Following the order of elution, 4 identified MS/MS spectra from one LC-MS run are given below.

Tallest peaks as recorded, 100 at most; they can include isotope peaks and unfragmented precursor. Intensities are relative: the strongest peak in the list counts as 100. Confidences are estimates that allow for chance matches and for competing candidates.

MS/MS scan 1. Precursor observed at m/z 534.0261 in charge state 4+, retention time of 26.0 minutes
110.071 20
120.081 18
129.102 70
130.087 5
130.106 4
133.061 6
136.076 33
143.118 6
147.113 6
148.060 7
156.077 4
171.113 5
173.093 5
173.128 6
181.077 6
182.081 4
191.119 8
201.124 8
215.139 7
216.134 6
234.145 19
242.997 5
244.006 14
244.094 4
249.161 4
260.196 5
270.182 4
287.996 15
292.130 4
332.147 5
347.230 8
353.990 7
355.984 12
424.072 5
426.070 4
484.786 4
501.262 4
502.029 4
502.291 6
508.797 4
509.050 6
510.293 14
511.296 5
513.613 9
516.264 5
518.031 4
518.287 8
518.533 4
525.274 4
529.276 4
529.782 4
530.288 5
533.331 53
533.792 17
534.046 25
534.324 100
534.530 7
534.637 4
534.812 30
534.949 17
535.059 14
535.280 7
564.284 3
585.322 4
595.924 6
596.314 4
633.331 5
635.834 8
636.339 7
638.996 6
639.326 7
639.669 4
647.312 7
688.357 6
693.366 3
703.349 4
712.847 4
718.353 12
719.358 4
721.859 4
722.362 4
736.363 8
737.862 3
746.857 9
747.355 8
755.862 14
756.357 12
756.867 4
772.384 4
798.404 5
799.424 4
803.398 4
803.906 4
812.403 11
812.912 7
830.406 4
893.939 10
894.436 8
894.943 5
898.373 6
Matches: {"AFKKDTGDTRESSSIYISK": "99%"}
Elemental formula: C92H149N25O33
Theoretical neutral mass: 2132.0750 Da
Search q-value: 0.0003
Source protein: UDP-glucose 6-dehydrogenase (UGDH, O60701)
Stretches of unproven order: K3-D5, G7-D8, R10-S14
Labelled peaks: 120.08 = immonium F | 129.10 = y1-H2O | 130.09 = y1-NH3 | 130.11 = y1-H2O isotope | 136.08 = immonium Y | 147.11 = y1 | 191.12 = a2 | 216.13 = y2-H2O | 234.15 = y2 | 347.23 = y3 | 510.29 = y4 | 511.30 = y4 isotope | 516.26 = y18 4+ | 585.32 = y10 2+ | 635.83 = y11 2+ | 636.34 = y11 2+ isotope | 639.00 = y17 3+ | 639.33 = y17 3+ isotope | 703.35 = b13-H2O 2+ | 712.85 = y13-H2O 2+ | 721.86 = y13 2+ | 722.36 = y13 2+ isotope | 746.86 = b14-H2O 2+ | 747.36 = b14-H2O 2+ isotope | 755.86 = b14 2+ | 772.38 = y14 2+ | 803.40 = b15-H2O 2+ | 803.91 = b15-H2O 2+ isotope | 812.40 = b15 2+ | 812.91 = b15 2+ isotope | 893.94 = b16 2+ | 894.44 = b16 2+ isotope | 894.94 = b16 2+ 2nd isotope

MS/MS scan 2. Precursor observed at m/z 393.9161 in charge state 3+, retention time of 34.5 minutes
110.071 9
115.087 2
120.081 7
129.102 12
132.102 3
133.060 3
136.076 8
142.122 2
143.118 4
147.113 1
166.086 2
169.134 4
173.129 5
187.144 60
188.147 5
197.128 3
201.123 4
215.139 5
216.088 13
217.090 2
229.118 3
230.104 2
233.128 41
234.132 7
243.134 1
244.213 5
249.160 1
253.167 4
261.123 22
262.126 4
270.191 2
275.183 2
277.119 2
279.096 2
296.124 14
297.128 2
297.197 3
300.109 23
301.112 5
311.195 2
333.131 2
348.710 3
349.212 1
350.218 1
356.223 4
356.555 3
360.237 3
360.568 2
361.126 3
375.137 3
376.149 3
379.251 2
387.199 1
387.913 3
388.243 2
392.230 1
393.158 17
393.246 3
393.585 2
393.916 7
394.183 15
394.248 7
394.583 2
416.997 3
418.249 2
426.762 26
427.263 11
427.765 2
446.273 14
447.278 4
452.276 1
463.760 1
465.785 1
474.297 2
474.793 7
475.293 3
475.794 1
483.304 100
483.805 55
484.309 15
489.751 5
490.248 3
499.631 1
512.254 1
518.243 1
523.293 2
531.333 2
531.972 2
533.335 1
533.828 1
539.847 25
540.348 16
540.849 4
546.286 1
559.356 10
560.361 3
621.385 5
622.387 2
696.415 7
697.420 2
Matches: {"TILRHLGRTL": "99%"}
Elemental formula: C52H94N18O13
Theoretical neutral mass: 1178.7248 Da
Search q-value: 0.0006
Source protein: Glutathione S-transferase P (GSTP1, P09211)
Stretches of unproven order: G7-R8
Labelled peaks: 110.07 = immonium H | 132.10 = y1 | 187.14 = a2 | 188.15 = a2 isotope | 197.13 = b2-H2O | 215.14 = b2 | 270.19 = int(LR) | 311.20 = b5 2+ | 348.71 = y6 2+ | 349.21 = y6 2+ isotope | 387.91 = precursor-H2O 3+ | 393.92 = precursor 3+ | 394.25 = precursor 3+ isotope | 394.58 = precursor 3+ 2nd isotope | 418.25 = y7-NH3 2+ | 426.76 = y7 2+ | 427.26 = y7 2+ isotope | 427.77 = y7 2+ 2nd isotope | 446.27 = y4 | 447.28 = y4 isotope | 465.79 = b8-NH3 2+ | 474.30 = b8 2+ | 474.79 = y8-NH3 2+ | 475.29 = y8-NH3 2+ isotope | 475.79 = y8-NH3 2+ 2nd isotope | 483.30 = y8 2+ | 483.81 = y8 2+ isotope | 484.31 = y8 2+ 2nd isotope | 531.33 = y9-NH3 2+ | 539.85 = y9 2+ | 540.35 = y9 2+ isotope | 540.85 = y9 2+ 2nd isotope | 559.36 = y5 | 560.36 = y5 isotope | 621.39 = b5 | 622.39 = b5 isotope | 696.42 = y6 | 697.42 = y6 isotope

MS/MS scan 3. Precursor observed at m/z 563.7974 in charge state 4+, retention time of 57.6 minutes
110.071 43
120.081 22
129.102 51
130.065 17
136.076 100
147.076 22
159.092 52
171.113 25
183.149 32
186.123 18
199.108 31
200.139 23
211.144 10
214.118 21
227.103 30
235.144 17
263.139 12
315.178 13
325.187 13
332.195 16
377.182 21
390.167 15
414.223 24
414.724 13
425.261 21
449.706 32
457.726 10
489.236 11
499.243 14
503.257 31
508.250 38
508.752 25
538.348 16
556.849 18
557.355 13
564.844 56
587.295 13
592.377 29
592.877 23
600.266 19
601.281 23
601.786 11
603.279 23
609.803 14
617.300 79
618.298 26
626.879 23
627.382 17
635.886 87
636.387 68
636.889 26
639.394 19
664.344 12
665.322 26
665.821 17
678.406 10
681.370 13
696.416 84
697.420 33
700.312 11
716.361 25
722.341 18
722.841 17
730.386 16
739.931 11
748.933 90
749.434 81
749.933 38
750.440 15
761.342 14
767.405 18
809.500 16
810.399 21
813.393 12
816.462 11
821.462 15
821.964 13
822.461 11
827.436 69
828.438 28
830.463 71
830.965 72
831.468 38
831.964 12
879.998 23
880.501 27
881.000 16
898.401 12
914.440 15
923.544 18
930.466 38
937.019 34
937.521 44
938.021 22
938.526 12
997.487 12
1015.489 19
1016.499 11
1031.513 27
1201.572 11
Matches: {"HGIRFSSETWQNLGTLHRL": "99%"}
Elemental formula: C100H154N32O28
Theoretical neutral mass: 2251.1610 Da
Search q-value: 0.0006
Source protein: Putative protein-lysine deacylase ABHD14B (ABHD14B, Q96IU4)
Stretches of unproven order: H1-E8, H17-L19
Labelled peaks: 110.07 = immonium H | 120.08 = immonium F | 159.09 = immonium W | 425.26 = y3 | 457.73 = b8 2+ | 499.24 = b9-H2O 2+ | 508.25 = b9 2+ | 508.75 = b9 2+ isotope | 538.35 = y4 | 601.28 = b10 2+ | 601.79 = b10 2+ isotope | 639.39 = y5 | 665.32 = b11 2+ | 665.82 = b11 2+ isotope | 678.41 = y6-H2O | 696.42 = y6 | 697.42 = y6 isotope | 722.34 = b12 2+ | 722.84 = b12 2+ isotope | 767.41 = b7-H2O | 809.50 = y7 | 914.44 = b8 | 923.54 = y8 | 997.49 = b9-H2O | 1015.49 = b9 | 1016.50 = b9 isotope | 1201.57 = b10

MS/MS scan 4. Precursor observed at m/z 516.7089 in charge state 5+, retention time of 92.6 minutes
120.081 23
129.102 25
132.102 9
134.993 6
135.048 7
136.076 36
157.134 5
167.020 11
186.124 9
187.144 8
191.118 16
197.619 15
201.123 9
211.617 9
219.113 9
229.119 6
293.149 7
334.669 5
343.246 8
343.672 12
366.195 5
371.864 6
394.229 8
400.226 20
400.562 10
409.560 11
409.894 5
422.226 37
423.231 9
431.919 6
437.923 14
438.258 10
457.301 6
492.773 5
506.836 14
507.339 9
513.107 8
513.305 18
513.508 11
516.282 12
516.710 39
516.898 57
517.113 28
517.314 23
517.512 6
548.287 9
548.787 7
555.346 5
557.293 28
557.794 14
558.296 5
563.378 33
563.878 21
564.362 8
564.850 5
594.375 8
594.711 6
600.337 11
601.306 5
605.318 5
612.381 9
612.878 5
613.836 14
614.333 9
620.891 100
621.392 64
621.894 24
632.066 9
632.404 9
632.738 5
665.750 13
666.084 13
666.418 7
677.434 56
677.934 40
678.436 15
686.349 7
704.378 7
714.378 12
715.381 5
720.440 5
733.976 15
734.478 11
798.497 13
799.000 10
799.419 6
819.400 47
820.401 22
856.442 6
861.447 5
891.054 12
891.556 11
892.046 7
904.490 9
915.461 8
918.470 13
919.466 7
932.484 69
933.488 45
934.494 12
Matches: {"ARGHYTIGKEIIDLVLDRIRKL": "99%"}
Elemental formula: C116H199N35O31
Theoretical neutral mass: 2578.5071 Da
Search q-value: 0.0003
Stretches of unproven order: A1-H4, L16-D17, R18-K21
Labelled peaks: 132.10 = y1 | 136.08 = immonium Y | 186.12 = int(GK) | 201.12 = int(ID-CO) | 211.62 = b4 2+ | 229.12 = int(ID) | 293.15 = b5 2+ | 334.67 = b6-H2O 2+ | 343.25 = y5 2+ | 343.67 = b6 2+ | 371.86 = b10 3+ | 394.23 = a4 | 409.56 = b11 3+ | 409.89 = b11 3+ isotope | 422.23 = b4 | 423.23 = b4 isotope | 457.30 = y7 2+ | 492.77 = b9 2+ | 506.84 = y8 2+ | 507.34 = y8 2+ isotope | 513.11 = precursor-H2O 5+ | 513.31 = precursor-NH3 5+ | 513.51 = precursor-NH3 5+ isotope | 516.71 = precursor 5+ | 548.29 = b10-H2O 2+ | 548.79 = b10-H2O 2+ isotope | 557.29 = b10 2+ | 557.79 = b10 2+ isotope | 558.30 = b10 2+ 2nd isotope | 563.38 = y9 2+ | 563.88 = y9 2+ isotope | 594.38 = y15 3+ | 594.71 = y15 3+ isotope | 605.32 = b11-NH3 2+ | 612.38 = y10-NH3 2+ | 612.88 = y10-NH3 2+ isotope | 613.84 = b11 2+ | 614.33 = b11 2+ isotope | 620.89 = y10 2+ | 621.39 = y10 2+ isotope | 621.89 = y10 2+ 2nd isotope | 632.07 = y16 3+ | 632.40 = y16 3+ isotope | 632.74 = y16 3+ 2nd isotope | 665.75 = y17 3+ | 666.08 = y17 3+ isotope | 666.42 = y17 3+ 2nd isotope | 677.43 = y11 2+ | 677.93 = y11 2+ isotope | 678.44 = y11 2+ 2nd isotope | 733.98 = y12 2+ | 734.48 = y12 2+ isotope | 798.50 = y13 2+ | 799.00 = y13 2+ isotope | 799.42 = b7 | 856.44 = b8 | 891.05 = y15 2+ | 891.56 = y15 2+ isotope

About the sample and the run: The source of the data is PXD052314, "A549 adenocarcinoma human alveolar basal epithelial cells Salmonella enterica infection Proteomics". Organisms in this study: Escherichia coli and Homo sapiens. Conditions of this sample: strain: A549; material: cells. Prep note: protease digestion skipped. Fragment spectra were generated by HCD and measured on Orbitrap Exploris 480.